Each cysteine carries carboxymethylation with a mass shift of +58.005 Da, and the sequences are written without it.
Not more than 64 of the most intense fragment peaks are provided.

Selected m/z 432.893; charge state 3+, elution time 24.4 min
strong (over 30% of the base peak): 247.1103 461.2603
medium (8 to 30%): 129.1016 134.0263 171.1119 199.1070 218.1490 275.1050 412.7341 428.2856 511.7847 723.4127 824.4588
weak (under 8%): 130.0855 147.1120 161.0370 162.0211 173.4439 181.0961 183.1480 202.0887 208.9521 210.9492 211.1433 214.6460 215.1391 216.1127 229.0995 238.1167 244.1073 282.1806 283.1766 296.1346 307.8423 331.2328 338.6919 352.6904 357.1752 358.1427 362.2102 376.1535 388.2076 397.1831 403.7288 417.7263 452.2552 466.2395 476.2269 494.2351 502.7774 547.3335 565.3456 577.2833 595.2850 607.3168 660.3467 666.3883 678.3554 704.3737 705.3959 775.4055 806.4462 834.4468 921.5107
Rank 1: CITPTGTHPLAK
Est. probability: 0.99
Other contenders: -
Mods: only the fixed ones
Chemical formula: C56H93N15O18S
Matched intensity: 84%
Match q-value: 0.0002
Order not shown by the fragments: C1-I2
Peak labels: 147.11: y1; 218.15: y2; 331.23: y3; 428.29: y4; 214.65: y4++; 565.35: y5; 283.18: y5++; 666.39: y6; 723.41: y7; 362.21: y7++; 824.46: y8; 412.73: y8++; 921.51: y9; 461.26: y9++; 307.84: y9+++; 511.78: y10++; 275.11: b2; 376.15: b3; 129.10: y1-H2O; 130.09: y1-NH3; 705.40: y7-H2O; 806.45: y8-H2O; 403.73: y8-H2O++; 452.26: y9-H2O++; 502.78: y10-H2O++; 358.14: b3-H2O; 134.03: a1; 247.11: a2; 171.11: int TP-CO; 181.10: int TP-H2O; 183.15: int PL-CO; 199.11: int TP; 211.14: int PL; 215.14: int IT; 282.18: int PLA; 296.13: int GTH; 357.18: int TPTG; 397.18: int TGTH; 494.24: int PTGTH

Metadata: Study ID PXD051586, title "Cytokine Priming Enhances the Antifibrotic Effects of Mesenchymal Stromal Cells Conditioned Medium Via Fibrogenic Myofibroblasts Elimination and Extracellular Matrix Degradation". Sample origin: Homo sapiens. Conditions of this sample: strain: adipose-derived mesenchymal stromal cells; material: conditioned medium; treatment: none (resting); extract: proteins retained on 3 kDa filter. Digestion: trypsin. The data come from Orbitrap Fusion.